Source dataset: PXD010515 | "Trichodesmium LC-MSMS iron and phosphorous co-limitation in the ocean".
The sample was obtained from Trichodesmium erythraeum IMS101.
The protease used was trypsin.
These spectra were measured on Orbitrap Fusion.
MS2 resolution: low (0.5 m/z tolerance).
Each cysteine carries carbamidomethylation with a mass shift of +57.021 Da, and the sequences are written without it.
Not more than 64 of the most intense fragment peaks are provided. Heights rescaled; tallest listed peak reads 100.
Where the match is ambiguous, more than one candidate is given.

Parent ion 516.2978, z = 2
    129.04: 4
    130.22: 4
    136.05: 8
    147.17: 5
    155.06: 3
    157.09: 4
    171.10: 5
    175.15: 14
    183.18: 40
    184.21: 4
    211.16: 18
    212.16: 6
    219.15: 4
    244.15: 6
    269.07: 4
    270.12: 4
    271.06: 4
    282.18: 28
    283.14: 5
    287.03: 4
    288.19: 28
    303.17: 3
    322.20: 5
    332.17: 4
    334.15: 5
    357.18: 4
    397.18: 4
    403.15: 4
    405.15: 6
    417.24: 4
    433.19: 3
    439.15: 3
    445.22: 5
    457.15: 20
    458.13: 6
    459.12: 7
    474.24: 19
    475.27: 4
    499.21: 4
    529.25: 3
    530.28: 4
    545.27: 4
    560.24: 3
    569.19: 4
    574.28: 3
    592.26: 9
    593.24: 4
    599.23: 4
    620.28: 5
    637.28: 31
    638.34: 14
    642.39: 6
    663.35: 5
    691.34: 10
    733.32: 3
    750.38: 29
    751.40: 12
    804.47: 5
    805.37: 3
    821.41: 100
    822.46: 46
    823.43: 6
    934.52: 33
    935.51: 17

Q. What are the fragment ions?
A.
* 175.15 = y1
* 417.24 = y3
* 474.24 = y4
* 637.28 = y5
* 750.38 = y6
* 821.41 = y7
* 934.52 = y8
* 211.16 = b2
* 282.18 = b3
* 157.09 = y1-H2O
* 457.15 = y4-NH3
* 620.28 = y5-NH3
* 804.47 = y7-NH3
* 183.18 = a2
* 530.28 = a5
* 136.05 = immonium Y
* 458.13 = y4-NH3 13C
* 475.27 = y4 13C
* 638.34 = y5 13C
* 751.40 = y6 13C
* 805.37 = y7-NH3 13C
* 822.46 = y7 13C
* 935.51 = y8 13C

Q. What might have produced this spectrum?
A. PLALYGIER
Conf.: 98%
Runners-up: none close